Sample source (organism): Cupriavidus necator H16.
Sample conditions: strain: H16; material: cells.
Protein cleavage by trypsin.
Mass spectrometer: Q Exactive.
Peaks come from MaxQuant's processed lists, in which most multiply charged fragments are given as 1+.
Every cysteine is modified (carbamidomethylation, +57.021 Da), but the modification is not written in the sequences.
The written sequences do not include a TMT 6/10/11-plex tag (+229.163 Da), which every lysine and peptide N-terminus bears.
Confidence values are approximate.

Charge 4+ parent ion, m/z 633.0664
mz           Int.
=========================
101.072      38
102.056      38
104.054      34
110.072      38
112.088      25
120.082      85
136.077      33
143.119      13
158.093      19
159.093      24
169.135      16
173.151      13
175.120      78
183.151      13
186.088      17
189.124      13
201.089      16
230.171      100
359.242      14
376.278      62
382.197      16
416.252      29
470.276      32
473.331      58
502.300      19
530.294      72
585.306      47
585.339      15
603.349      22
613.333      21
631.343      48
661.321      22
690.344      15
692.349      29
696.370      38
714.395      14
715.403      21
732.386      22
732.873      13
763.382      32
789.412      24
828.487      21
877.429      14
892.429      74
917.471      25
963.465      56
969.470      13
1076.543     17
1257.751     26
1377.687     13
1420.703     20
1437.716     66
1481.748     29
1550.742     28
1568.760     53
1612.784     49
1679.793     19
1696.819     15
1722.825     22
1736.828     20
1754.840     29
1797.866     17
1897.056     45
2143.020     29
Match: WNTTGQMGLVVGATFPNEIAR, carrying a calcium ion in place of two protons (+37.947 Da) at an undetermined site - low, 40%; alternatively something else - low, 60%
Precursor neutral mass: 2528.236 Da
Ion assignments: y1 at 175.120, y3 at 359.242, y14 at 1481.748, y15 at 1612.784, y17 at 1797.866, b1 at 416.252, b2 at 530.294, b3 at 631.343, b4 at 732.386, b5 at 789.412, b6 at 917.471, y1-NH3 at 158.093, y16-H2O at 1722.825, b3-H2O at 613.333, a2 at 502.300, a3 at 603.349, imm. Q at 101.072, imm. M at 104.054, imm. R-NH3 at 112.088, imm. F at 120.082, imm. W at 159.093, intact tag at 230.171